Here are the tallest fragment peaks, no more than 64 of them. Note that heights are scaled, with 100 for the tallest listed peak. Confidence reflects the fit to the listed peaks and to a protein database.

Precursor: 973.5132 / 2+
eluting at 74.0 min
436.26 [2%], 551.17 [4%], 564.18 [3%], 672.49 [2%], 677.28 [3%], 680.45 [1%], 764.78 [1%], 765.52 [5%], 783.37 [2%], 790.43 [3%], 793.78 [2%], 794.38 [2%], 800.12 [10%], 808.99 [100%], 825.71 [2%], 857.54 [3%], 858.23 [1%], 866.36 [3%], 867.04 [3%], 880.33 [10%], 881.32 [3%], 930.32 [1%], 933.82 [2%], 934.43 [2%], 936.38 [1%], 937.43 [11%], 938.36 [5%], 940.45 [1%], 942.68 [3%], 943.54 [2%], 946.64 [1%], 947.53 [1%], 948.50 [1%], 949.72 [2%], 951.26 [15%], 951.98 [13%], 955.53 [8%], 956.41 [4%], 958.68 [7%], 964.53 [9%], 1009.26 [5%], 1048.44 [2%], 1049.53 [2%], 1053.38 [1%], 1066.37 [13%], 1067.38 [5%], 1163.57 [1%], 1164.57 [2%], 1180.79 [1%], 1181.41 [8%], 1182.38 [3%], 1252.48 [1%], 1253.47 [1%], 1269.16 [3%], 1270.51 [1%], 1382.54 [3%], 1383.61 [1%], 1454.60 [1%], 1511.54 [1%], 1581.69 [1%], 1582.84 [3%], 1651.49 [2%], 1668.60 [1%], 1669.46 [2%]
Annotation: 436.26 -> y4, 564.18 -> y5 +Q, 677.28 -> y6 +I, 790.43 -> y7 +L, 937.43 -> y8 +F, 1066.37 -> y9 +E, 1181.41 -> y10 +D, 808.99 -> y13++ +SWR(+6), 866.36 -> y14++ +D, 880.33 -> b7, 1009.26 -> b8 +E, 1382.54 -> b11 +FLI, 1048.44 -> y9-H2O, 800.12 -> y13-H2O++, 857.54 -> y14-H2O++, 964.53 -> precursor-H2O++, 881.32 -> b7 iso1, 938.36 -> y8 iso1, 1067.38 -> y9 iso1, 1182.38 -> y10 iso1, 1383.61 -> b11 iso1
Candidate: TLDSWR(+6)DEFLIQASPR(+6)
Conf.: 0.99
PTMs: a heavy SILAC label on R6 and a heavy SILAC label on R16; Calculated monoisotopic mass: 1945.0096 Da; Precursor error: +1.1 ppm; Matched intensity: 64%; Cleavages seen: 9 of 15; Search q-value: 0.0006; Source protein: Ras-related protein Rab-7a (Rab7a, P51150); Taxon: Mus musculus

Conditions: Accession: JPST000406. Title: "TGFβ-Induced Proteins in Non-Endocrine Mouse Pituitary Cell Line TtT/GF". Sample organism: Mus musculus. Sample details: strain: TtT/GF; material: cultured cells; silac mix: vehicle (light) and SB431542 TGFβ receptor I inhibitor (heavy); fraction: fraction 4. Proteins were subjected to digestion with trypsin. Instrument used: LTQ Orbitrap. The fragment scans are low resolution (about ±0.5 m/z).